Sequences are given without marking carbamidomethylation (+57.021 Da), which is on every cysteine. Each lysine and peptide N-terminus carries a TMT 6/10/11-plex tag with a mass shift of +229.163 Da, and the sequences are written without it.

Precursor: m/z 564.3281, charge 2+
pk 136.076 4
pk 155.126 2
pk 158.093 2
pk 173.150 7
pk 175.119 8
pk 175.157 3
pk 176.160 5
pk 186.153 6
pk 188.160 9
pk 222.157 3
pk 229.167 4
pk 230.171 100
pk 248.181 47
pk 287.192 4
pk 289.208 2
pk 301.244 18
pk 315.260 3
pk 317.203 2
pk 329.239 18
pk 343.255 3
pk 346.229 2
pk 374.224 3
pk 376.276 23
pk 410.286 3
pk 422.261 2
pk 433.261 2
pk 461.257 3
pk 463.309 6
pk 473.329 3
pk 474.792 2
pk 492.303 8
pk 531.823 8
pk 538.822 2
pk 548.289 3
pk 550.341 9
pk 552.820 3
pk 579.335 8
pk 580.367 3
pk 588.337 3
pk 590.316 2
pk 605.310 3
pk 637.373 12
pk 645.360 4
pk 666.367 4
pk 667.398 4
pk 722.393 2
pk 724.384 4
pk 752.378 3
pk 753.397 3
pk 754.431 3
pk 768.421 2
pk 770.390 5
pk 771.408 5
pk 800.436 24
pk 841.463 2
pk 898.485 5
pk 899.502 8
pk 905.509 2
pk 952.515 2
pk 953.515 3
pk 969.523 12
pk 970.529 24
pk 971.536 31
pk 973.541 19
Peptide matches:
  GSSSGFK, probability 0.80
  other, probability 0.20
Measured neutral mass: 1126.642 Da
Marked peaks:
230.171 → intact tag
376.276 → y1
724.384 → a6
667.398 → y4
287.192 → b1
605.310 → b5
548.289 → b4
461.257 → b3
752.378 → b6
374.224 → b2
580.367 → y3
754.431 → y5
841.463 → y6
433.261 → a3
346.229 → a2

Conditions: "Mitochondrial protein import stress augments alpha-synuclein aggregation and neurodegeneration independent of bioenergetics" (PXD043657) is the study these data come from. The sample was obtained from Mus musculus. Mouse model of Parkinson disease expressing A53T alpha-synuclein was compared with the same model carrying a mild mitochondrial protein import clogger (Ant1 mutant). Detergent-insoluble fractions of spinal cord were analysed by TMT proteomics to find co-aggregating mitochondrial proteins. Recorded for this sample: material: spinal cord, Triton X-100 insoluble fraction; extract: 0.5% Triton X-100 insoluble fraction. The digesting enzyme was trypsin. The spectra were recorded on Orbitrap Fusion Lumos.